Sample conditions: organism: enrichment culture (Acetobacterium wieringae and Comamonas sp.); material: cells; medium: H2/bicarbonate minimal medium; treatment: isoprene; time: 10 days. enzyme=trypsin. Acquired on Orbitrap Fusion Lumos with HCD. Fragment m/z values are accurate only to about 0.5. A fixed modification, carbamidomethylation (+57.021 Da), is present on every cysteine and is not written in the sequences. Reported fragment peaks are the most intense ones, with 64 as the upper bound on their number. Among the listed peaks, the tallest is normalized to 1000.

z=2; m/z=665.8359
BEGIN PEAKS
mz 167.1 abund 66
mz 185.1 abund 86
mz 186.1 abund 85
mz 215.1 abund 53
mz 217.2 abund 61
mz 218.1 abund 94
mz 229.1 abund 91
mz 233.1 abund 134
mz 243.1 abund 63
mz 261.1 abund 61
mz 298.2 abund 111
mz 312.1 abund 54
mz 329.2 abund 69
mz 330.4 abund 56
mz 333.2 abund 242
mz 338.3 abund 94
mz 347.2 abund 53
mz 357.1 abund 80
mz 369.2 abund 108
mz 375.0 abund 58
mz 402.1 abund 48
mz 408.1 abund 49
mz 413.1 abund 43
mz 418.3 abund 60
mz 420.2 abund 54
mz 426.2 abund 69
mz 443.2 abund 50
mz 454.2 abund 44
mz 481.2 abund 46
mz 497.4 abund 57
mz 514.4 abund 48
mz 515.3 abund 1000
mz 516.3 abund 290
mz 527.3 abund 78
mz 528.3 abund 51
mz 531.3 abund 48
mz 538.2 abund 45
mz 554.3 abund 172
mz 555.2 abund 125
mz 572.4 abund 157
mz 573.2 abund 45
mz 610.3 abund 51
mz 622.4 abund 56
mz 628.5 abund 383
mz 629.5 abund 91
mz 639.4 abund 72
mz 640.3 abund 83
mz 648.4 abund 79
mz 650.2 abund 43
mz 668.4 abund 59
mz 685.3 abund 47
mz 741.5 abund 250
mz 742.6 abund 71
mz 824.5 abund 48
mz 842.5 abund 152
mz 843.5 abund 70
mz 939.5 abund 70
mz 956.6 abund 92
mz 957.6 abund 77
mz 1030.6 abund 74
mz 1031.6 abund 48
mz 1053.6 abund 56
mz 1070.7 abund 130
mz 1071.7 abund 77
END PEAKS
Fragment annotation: 218.1 is y2; 418.3 is y4; 515.3 is y5; 628.5 is y6; 741.5 is y7; 842.5 is y8; 956.6 is y9; 1070.7 is y10; 261.1 is b2; 329.2 is y3-H2O; 497.4 is y5-H2O; 610.3 is y6-H2O; 824.5 is y8-H2O; 939.5 is y9-NH3; 1053.6 is y10-NH3; 243.1 is b2-H2O; 357.1 is b3-H2O; 572.4 is b5-H2O; 685.3 is b6-H2O; 233.1 is a2; 516.3 is y5 13C; 629.5 is y6 13C; 742.6 is y7 13C; 843.5 is y8 13C; 1071.7 is y10 13C
Call: EMNNTLLPAEAK - confident, 99%
Calculated mass: 1329.6599 Da; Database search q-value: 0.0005; Neutral mass: 1329.657 Da; Residues whose order the peaks leave open: E1-M2, A9-E10, A11-K12